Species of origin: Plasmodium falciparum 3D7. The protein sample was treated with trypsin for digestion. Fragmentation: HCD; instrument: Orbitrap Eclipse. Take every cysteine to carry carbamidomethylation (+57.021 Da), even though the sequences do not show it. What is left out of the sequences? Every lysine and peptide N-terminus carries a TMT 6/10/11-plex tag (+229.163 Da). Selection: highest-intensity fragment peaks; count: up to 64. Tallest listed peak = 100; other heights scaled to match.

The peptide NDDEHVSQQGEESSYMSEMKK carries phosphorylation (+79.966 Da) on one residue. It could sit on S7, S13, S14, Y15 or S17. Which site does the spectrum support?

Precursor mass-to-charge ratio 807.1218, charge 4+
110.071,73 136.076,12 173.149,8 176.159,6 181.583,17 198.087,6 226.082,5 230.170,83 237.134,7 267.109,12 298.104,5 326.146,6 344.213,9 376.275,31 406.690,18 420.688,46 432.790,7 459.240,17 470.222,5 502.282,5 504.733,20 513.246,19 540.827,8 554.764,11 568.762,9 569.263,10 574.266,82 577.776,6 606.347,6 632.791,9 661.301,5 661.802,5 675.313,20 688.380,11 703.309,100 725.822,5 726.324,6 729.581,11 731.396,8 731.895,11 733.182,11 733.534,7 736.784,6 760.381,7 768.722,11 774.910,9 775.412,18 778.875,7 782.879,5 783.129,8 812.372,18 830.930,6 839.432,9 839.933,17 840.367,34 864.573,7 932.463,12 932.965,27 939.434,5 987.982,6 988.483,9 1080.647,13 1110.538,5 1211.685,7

A fit to y9^2+ at 774.910, y10^2+ at 839.432 and y12^2+ at 932.463 is obtained with S7 and not with S13. y9^2+ at 774.910, y10^2+ at 839.432 and y12^2+ at 932.463 can be explained by S7 but not by S14. Agreement with y9^2+ at 774.910, y10^2+ at 839.432 and y12^2+ at 932.463 is found for S7 but not for Y15. The modified residue is S7: NDDEHVS[Phospho]QQGEESSYMSEMKK.

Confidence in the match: 0.99
What each peak is: b4 703.309; whole tag 230.170; b3 574.266; H immonium 110.071; b5^2+ 420.688; b5 840.367; y1 376.275; b7-H3PO4^2+ 504.733; a4 675.313; a5 812.372; b2 459.240; y10^2+ 13C 839.933; y5 1080.647; int(EH) 267.109; Y immonium 136.076; y12^2+ 932.463; y8^2+ 13C 731.895; b8-H3PO4^2+ 13C 569.263; y9^2+ 774.910; y10^2+ 839.432; b1 344.213; y13-NH3^2+ 13C 988.483; b9-H3PO4^2+ 632.791; b8-H3PO4^2+ 568.762; y5^2+ 540.827; y8^2+ 731.396; y3 864.573; y3^2+ 432.790; y6 1211.685; y2 733.534; int(HV) 237.134; y6^2+ 606.347; y13-NH3^2+ 987.982; b11-H3PO4^2+ 13C 726.324; b10-H3PO4^2+ 13C 661.802; b10-H3PO4^2+ 661.301; b6^2+ 470.222; b6 939.434; b11-H3PO4^2+ 725.822